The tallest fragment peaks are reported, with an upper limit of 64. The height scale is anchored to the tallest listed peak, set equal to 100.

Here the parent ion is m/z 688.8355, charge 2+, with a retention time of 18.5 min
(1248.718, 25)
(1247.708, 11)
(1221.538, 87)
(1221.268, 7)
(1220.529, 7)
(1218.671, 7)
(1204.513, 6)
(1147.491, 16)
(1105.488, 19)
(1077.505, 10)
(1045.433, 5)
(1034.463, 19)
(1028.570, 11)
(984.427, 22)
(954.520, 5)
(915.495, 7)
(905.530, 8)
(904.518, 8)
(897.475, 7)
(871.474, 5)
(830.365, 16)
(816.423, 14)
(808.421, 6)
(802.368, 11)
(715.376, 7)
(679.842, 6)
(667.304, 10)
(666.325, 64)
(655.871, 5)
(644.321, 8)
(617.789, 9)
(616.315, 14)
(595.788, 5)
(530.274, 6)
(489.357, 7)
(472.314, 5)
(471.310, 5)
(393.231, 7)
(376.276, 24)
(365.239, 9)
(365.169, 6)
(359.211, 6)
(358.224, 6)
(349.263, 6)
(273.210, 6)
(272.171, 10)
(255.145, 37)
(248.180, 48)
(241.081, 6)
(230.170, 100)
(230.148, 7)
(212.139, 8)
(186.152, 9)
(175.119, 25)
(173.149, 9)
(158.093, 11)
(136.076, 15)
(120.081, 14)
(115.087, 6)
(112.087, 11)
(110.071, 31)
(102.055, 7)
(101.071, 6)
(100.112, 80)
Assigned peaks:
175.119	y1
272.171	y2
984.427	y9
393.231	b1
667.304	b4
830.365	b5
1034.463	b7
1105.488	b8
158.093	y1-NH3
255.145	y2-NH3
530.274	y5-NH3
365.239	a1
802.368	a5
112.087	imm(R-NH3)
120.081	imm(F)
136.076	imm(Y)
230.170	whole tag
Shortlist: {"(tmt)-YGC(cam)GYFGAPR": "99%"}
PTMs: a TMT 6/10/11-plex tag on the N-terminus and carbamidomethylation on C3 | Formula: C60[13C]4H90N15[15N]O16S | Intensity explained: 34% | Measured neutral mass: 1375.656 Da | Order taken from the database: G2-G4, F6-G7

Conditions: Sample: Gallus gallus. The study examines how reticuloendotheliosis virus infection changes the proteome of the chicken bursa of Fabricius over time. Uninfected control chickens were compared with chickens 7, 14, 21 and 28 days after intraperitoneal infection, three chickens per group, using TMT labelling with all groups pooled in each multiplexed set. Sample conditions: strain: specific-pathogen-free chicken; material: bursa of Fabricius; fraction: 5. Proteolysis: trypsin. Instrument: Q Exactive Plus (fragmentation by HCD).